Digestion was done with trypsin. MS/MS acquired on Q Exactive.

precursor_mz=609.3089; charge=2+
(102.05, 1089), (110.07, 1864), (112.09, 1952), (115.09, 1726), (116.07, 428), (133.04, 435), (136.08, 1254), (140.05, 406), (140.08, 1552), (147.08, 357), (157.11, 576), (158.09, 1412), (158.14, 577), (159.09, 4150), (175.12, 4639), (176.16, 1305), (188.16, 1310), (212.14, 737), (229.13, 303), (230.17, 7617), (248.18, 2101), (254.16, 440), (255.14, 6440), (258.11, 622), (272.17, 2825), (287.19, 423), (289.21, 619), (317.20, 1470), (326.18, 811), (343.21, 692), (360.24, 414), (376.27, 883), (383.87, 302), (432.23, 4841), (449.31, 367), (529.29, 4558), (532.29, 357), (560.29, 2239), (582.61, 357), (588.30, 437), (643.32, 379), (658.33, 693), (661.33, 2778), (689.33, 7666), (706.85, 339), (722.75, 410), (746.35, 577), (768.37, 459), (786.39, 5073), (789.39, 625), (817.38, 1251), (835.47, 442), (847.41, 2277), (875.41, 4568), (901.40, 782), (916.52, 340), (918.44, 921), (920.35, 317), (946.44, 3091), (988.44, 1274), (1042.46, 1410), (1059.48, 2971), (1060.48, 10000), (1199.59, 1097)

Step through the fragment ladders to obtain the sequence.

The neutral mass calculated from the precursor m/z 609.3089 and charge 2+ is 1216.603 Da.

Stepping through the y ions from the C-terminus, beginning from water plus a proton (19.018):
y1 175.12: +156.10 = R
y2 272.17: +97.05 = P
y3 343.21: +71.04 = A
y4 529.29: +186.08 = W
y5 658.33: +129.04 = E
y6 786.39: +128.06 = Q
Delta mass, final y ion to intact peptide (MH+): 431.22 = a gap (could be D + S, after taking off the terminal +229.16, in either order)

b-ion ladder, read starting at the N-terminus, from a single proton (1.007):
b1 317.20: +316.19 = S with the terminal +229.16
b2 432.23: +115.03 = D
b3 560.29: +128.06 = Q
b4 689.33: +129.04 = E
b5 875.41: +186.08 = W
b6 946.44: +71.03 = A
The last b ion falls 253.16 short of MH+ minus water, which corresponds to a gap (could be P + R, in either order)

Answer: the peptide is (tmt)-SDQEWAPR, with calculated mass 1216.604 Da.

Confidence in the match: almost certain
Ions assigned: 175.12 y_1, 272.17 y_2, 343.21 y_3, 529.29 y_4, 658.33 y_5, 786.39 y_6, 317.20 b_1, 432.23 b_2, 560.29 b_3, 689.33 b_4, 875.41 b_5, 946.44 b_6, 157.11 y_1-H2O, 158.09 y_1-NH3, 254.16 y_2-H2O, 255.14 y_2-NH3, 326.18 y_3-NH3, 768.37 y_6-H2O, 289.21 a_1, 532.29 a_3, 661.33 a_4, 847.41 a_5, 918.44 a_6, 258.11 int. QE, 102.05 imm(E), 112.09 imm(R-NH3), 159.09 imm(W), 230.17 whole tag